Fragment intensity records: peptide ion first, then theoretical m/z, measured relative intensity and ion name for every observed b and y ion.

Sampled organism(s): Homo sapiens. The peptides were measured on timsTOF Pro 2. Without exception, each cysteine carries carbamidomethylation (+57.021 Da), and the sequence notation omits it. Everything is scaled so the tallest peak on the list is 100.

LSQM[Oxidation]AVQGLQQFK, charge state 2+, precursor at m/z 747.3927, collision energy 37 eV
m/z: 294.181 Int.: 75.29 y2+, m/z: 329.182 Int.: 54.93 b3+, m/z: 422.240 Int.: 50.54 y3+, m/z: 476.217 Int.: 13.18 b4+, m/z: 547.254 Int.: 49.44 b5+, m/z: 550.298 Int.: 100.00 y4+,
m/z: 646.323 Int.: 92.29 b6+, m/z: 663.382 Int.: 45.04 y5+, m/z: 720.404 Int.: 32.42 y6+, m/z: 774.381 Int.: 25.83 b7+, m/z: 831.403 Int.: 25.83 b8+, m/z: 848.462 Int.: 26.93 y7+,
m/z: 944.487 Int.: 65.38 b9+, m/z: 947.531 Int.: 44.51 y8+, m/z: 1018.568 Int.: 18.13 y9+, m/z: 1072.546 Int.: 53.32 b10+, m/z: 1165.603 Int.: 47.24 y10+, m/z: 1347.673 Int.: 71.44 b12+,
m/z: 1380.694 Int.: 26.37 y12+

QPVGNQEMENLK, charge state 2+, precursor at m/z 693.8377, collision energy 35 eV
m/z: 260.197 Int.: 64.65 y2+, m/z: 496.251 Int.: 73.68 b5+, m/z: 503.282 Int.: 87.21 y4+, m/z: 634.323 Int.: 51.12 y5+, m/z: 763.365 Int.: 48.12 y6+, m/z: 891.424 Int.: 68.41 y7+,
m/z: 1005.467 Int.: 100.00 y8+, m/z: 1062.488 Int.: 45.87 y9+

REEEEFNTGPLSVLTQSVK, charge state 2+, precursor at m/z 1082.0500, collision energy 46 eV
m/z: 673.279 Int.: 100.00 b5+, m/z: 675.404 Int.: 75.15 y6+, m/z: 861.504 Int.: 50.29 y8+, m/z: 1035.438 Int.: 46.83 b8+, m/z: 1071.641 Int.: 45.65 y10+, m/z: 1092.459 Int.: 24.85 b9+,
m/z: 1128.662 Int.: 26.59 y11+

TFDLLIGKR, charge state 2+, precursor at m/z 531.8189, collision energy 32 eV
m/z: 360.235 Int.: 41.72 y3+, m/z: 364.150 Int.: 94.24 b3+, m/z: 473.319 Int.: 65.72 y4+, m/z: 477.234 Int.: 35.96 b4+, m/z: 586.404 Int.: 75.63 y5+, m/z: 590.318 Int.: 39.67 b5+,
m/z: 699.488 Int.: 45.87 y6+, m/z: 814.515 Int.: 100.00 y7+, m/z: 961.583 Int.: 31.40 y8+